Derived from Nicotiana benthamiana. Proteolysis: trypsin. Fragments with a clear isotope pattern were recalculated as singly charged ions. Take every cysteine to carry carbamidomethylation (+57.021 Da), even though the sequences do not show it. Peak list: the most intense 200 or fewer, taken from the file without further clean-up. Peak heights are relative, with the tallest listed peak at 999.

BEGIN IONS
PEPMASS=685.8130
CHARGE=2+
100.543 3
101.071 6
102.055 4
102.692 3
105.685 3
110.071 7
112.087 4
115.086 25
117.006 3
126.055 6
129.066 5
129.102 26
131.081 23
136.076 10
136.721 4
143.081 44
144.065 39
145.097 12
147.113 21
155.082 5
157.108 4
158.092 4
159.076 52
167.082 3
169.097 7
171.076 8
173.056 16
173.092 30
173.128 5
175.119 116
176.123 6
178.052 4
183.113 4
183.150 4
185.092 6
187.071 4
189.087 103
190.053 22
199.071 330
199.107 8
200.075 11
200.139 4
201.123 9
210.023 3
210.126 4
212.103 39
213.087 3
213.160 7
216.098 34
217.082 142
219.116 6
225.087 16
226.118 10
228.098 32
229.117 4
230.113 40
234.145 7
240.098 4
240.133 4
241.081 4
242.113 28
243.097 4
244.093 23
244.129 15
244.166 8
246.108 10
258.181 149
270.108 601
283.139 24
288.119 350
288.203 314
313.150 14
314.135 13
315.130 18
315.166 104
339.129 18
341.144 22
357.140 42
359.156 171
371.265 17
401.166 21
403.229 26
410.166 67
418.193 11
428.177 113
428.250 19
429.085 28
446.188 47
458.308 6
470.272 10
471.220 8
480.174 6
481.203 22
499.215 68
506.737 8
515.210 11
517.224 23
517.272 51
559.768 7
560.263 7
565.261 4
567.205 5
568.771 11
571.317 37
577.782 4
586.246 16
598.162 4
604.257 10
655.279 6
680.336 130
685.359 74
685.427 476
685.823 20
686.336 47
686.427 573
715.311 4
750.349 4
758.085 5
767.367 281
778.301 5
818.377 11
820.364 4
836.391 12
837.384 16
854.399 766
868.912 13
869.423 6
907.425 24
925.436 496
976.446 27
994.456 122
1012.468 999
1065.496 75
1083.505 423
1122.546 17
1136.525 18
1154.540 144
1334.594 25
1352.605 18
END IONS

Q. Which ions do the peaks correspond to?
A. 112.087 (R-NH3 immonium) | 115.086 (AA-CO internal) | 131.081 (AS-CO internal) | 136.076 (Y immonium) | 143.081 (AA internal) | 145.097 (TA-CO internal) | 155.082 (TA-H2O internal) | 157.108 (y1-H2O) | 158.092 (y1-NH3) | 159.076 (AS internal) | 173.092 (TA internal) | 175.119 (y1) | 176.123 (y1 isotope) | 189.087 (a2) | 199.071 (b2-H2O) | 200.075 (b2-H2O isotope) | 201.123 (DI-CO internal) | 212.103 (AAS-H2O internal) | 217.082 (b2) | 226.118 (TAA-H2O internal) | 228.098 (SAS-H2O internal) | 229.117 (DI internal) | 230.113 (AAS internal) | 244.129 (TAA internal) | 246.108 (SAS internal) | 270.108 (b3-H2O) | 288.119 (b3) | 288.203 (y2) | 341.144 (b4-H2O) | 359.156 (b4) | 403.229 (y3) | 418.193 (a5) | 428.177 (b5-H2O) | 446.188 (b5) | 480.174 (SYND internal) | 499.215 (b6-H2O) | 506.737 (y9++) | 517.224 (b6) | 517.272 (y4) | 568.771 (y11-H2O++) | 586.246 (b7-H2O) | 604.257 (b7) | 680.336 (y5) | 767.367 (y6) | 836.391 (y7-H2O) | 854.399 (y7) | 907.425 (y8-H2O) | 925.436 (y8) | 994.456 (y9-H2O) | 1012.468 (y9) | 1065.496 (y10-H2O) | 1083.505 (y10) | 1136.525 (y11-H2O) | 1154.540 (y11)

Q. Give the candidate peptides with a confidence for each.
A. DTAASASSYNDIR
Confidence in the match: almost certain

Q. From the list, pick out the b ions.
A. b2, b3, b4, b5, b6 and b7.

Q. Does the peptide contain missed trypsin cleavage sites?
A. None were missed.